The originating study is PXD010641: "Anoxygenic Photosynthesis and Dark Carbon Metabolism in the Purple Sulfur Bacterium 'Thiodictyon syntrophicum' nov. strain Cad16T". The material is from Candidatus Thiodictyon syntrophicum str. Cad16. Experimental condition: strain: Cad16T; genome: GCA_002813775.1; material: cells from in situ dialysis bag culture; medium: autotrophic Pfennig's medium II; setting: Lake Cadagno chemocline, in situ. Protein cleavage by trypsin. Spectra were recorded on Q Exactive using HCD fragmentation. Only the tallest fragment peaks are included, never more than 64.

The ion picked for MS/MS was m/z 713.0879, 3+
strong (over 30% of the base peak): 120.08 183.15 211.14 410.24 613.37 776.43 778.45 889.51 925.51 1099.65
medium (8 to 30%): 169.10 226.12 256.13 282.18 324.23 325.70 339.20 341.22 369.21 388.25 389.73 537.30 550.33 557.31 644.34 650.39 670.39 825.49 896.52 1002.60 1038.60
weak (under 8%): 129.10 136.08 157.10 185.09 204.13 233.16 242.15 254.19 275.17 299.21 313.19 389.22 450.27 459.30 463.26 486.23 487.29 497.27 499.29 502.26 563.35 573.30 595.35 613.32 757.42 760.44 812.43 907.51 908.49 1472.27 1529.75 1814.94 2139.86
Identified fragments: 204.13: y2 | 275.17: y3 | 388.25: y4 | 613.37: y6 | 776.43: y7 | 889.51: y8 | 1002.60: y9 | 1099.65: y10 | 550.33: y10^2 | 185.09: b2 | 256.13: b3 | 369.21: b4 | 537.30: b6 | 650.39: b7 | 778.45: b8 | 925.51: b9 | 1038.60: b10 | 129.10: y1-H2O | 499.29: y5-NH3 | 760.44: b8-H2O | 907.51: b9-H2O | 908.49: b9-NH3 | 157.10: a2 | 341.22: a4 | 169.10: int(PA) | 183.15: int(LP-CO) | 211.14: int(LP) | 226.12: int(PQ) | 242.15: int(IQ) | 282.18: int(PAL) | 313.19: int(AIQ) | 324.23: int(IPI) | 339.20: int(PQL) | 389.22: int(IQF) | 410.24: int(PAIQ) | 450.27: int(PALPA) | 487.29: int(PILY) | 502.26: int(LYPQ) | 557.31: int(PAIQF) | 563.35: int(PALPAI) | 670.39: int(PAIQFI) | 120.08: imm. F | 136.08: imm. Y
Candidates, best first:
* SPALPAIQFIPILYPQLAGK, 99%
Mods: none | Formula: C104H165N23O25 | Matched intensity: 89% | Source protein: Uncharacterized protein (THSYN_12990, A0A2K8UGP5) | Location: 48-67